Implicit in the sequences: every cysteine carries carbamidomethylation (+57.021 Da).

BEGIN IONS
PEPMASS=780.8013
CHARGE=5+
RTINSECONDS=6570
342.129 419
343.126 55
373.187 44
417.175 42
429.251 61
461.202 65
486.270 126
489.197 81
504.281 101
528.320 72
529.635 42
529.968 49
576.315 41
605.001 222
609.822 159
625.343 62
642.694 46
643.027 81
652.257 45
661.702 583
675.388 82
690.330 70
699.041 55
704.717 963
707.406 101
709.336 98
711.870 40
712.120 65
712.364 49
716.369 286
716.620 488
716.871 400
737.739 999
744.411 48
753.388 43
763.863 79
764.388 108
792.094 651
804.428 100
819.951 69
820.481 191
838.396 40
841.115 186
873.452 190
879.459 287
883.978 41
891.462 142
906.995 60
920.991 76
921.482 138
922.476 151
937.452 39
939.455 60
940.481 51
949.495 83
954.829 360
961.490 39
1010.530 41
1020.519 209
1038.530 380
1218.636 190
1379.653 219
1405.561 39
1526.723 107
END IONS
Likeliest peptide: VPFALFESFPEDFYVEGLPEGVPFRRPSTFGIPR
Estimated probability: 0.90
Formula: C187H267N43O49
Theoretical neutral mass: 3898.9723 Da
Precursor error: -0.6 ppm
Explained intensity: 66%
Observed mass: 3898.970 Da
Order not shown by the fragments: V1-L5, P19-E20, G21-R34
Fragment matches: {"342.129": "int(PED)", "429.251": "int(PFAL)", "461.202": "int(ESFP)", "489.197": "int(FPED)", "528.320": "b5", "529.635": "y14³⁺", "529.968": "y14³⁺ isotope", "576.315": "int(PFALF)", "605.001": "y16³⁺", "642.694": "y17³⁺", "643.027": "y17³⁺ isotope", "652.257": "int(PEDFY)", "661.702": "y18³⁺", "675.388": "b6", "704.717": "y19³⁺", "737.739": "y20³⁺", "792.094": "y21³⁺", "804.428": "b7", "841.115": "y22³⁺", "873.452": "b8-H2O", "879.459": "y23³⁺", "891.462": "b8", "906.995": "y16²⁺", "922.476": "y24³⁺", "954.829": "y25³⁺", "1010.530": "a9", "1020.519": "b9-H2O", "1038.530": "b9", "1379.653": "b12", "1526.723": "b13"}

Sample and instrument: Species: Homo sapiens. Recorded for this sample: strain: U2OS; treatment: hydroxyurea; time: 2 h; extract: His10-SUMO-2 conjugate purification (denaturing). The proteins were cleaved with trypsin. Fragmentation = HCD.